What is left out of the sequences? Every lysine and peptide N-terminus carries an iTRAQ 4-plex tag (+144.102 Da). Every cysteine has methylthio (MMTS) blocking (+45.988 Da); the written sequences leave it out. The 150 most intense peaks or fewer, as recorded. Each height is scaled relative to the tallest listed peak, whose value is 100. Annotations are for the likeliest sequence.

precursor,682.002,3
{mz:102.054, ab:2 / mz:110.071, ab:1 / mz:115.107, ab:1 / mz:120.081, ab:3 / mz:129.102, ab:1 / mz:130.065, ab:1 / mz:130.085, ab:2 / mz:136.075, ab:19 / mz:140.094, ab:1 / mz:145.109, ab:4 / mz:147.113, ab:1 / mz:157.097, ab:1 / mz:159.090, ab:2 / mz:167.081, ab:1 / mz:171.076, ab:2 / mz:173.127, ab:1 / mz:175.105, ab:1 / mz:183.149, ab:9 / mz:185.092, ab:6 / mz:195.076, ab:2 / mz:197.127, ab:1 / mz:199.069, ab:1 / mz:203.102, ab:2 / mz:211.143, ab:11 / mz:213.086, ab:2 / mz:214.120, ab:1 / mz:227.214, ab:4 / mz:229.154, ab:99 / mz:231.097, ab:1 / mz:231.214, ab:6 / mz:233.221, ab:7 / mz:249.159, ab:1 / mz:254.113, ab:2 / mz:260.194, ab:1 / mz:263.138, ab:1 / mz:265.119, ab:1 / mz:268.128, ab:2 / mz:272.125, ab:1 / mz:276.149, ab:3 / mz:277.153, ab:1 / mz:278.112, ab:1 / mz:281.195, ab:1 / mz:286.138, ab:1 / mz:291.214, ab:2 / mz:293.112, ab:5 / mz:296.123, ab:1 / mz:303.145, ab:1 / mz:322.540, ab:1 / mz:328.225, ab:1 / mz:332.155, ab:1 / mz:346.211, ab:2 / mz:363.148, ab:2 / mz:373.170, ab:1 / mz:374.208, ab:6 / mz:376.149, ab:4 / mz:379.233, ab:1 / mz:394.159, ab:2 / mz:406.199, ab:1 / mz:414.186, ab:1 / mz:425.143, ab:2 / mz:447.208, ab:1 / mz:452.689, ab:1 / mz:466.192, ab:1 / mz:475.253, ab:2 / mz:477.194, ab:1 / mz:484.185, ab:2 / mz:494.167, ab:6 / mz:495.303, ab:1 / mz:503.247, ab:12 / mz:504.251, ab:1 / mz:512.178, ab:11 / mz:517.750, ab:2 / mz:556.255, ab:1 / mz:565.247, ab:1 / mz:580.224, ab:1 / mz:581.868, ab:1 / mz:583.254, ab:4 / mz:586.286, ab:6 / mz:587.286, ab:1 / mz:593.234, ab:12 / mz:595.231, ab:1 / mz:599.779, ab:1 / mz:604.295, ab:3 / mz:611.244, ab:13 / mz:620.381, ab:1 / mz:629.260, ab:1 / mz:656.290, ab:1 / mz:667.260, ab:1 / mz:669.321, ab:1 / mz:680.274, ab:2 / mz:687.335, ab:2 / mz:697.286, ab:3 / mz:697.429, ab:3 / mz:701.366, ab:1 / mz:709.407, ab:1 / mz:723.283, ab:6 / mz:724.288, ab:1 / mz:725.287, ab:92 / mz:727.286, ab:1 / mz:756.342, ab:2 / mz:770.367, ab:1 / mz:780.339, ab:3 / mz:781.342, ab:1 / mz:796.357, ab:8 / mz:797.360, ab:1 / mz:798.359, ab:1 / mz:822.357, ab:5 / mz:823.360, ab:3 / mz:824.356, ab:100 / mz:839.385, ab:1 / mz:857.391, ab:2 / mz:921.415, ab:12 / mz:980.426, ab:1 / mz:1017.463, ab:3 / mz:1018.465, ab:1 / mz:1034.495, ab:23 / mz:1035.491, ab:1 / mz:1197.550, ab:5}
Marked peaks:
- 102.054: imm. E
- 115.107: reporter ion
- 136.075: imm. Y
- 145.109: tag ion
- 175.105: int(TT-28)
- 185.092: int(TT-18)
- 197.127: int(VP)
- 203.102: int(TT)
- 211.143: y2-18
- 213.086: int(ET-18)
- 214.120: int(VN)
- 229.154: y2
- 231.097: int(ET)
- 249.159: int(LY-28)
- 265.119: int(YE-28)
- 276.149: b1
- 277.153: int(LY)
- 293.112: int(YE)
- 328.225: y3
- 374.208: int(PLY)
- 376.149: int(YET-18)
- 394.159: int(YET)
- 425.143: b2
- 484.185: a3
- 494.167: b3-18
- 503.247: int(PLYE)
- 504.251: int(PLYE) isotope
- 512.178: b3
- 583.254: a4
- 593.234: b4-18
- 604.295: int(PLYET)
- 611.244: b4
- 725.287: b5
- 796.357: a6
- 797.360: a6 isotope
- 824.356: b6
- 921.415: b7
- 1017.463: b8-17
- 1018.465: b8-17 isotope
- 1034.495: b8
- 1035.491: b8 isotope
- 1197.550: b9
Best hit: MCSVNVPLYETTTSVPL (99%)
Molecular formula: C86[13C]3H146N19[15N]O28S3 | Theoretical neutral mass: 2042.9849 Da | Share of listed intensity explained: 78% | Backbone bonds with an ion: 11 of 16 | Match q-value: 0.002 | Measured neutral mass: 2042.984 Da | Residues whose order the peaks leave open: E10-S14, P16-L17

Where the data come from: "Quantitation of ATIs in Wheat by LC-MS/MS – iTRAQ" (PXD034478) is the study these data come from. Species listed for the study: Triticum aestivum and Triticum turgidum subsp. durum. Enzyme used for proteolysis: trypsin. Run on Q Exactive HF.